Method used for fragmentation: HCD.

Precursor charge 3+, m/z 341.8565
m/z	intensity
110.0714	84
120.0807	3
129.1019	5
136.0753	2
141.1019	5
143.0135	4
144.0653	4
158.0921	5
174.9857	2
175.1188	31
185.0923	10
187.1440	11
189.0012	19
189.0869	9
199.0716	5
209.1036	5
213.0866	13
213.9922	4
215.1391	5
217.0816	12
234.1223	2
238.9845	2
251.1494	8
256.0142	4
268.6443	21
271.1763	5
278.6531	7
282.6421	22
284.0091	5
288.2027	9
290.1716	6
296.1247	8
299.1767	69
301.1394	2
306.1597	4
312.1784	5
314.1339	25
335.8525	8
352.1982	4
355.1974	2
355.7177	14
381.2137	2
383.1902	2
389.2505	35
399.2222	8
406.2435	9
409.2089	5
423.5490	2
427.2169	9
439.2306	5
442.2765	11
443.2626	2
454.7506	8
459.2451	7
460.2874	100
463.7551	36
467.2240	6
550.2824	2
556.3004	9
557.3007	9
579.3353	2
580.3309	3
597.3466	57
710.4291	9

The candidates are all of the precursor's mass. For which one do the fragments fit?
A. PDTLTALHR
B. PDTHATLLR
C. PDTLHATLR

C, sequence PDTLHATLR. Matching the b and y ions to the spectrum gives 11 for A, 8 for B and 14 for C.

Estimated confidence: confident
Annotated peaks:
110.0714 → imm H
158.0921 → y1-NH3
175.1188 → y1
185.0923 → a2
187.1440 → internal TL-CO
189.0869 → internal DT-CO
199.0716 → internal DT-H2O
209.1036 → internal HA
213.0866 → b2
215.1391 → internal TL
217.0816 → internal DT
251.1494 → internal LH
271.1763 → y2-NH3
282.6421 → b5(2+)
288.2027 → y2
290.1716 → y5-H2O(2+)
296.1247 → b3-H2O
299.1767 → y5(2+)
314.1339 → b3
335.8525 → p-H2O(3+)
352.1982 → internal TLH
355.7177 → y6(2+)
389.2505 → y3
399.2222 → a4
406.2435 → y7(2+)
409.2089 → b4-H2O
427.2169 → b4
442.2765 → y4-H2O
443.2626 → y4-NH3
454.7506 → y8-H2O(2+)
460.2874 → y4
463.7551 → y8(2+)
467.2240 → internal DTLH
579.3353 → y5-H2O
597.3466 → y5
710.4291 → y6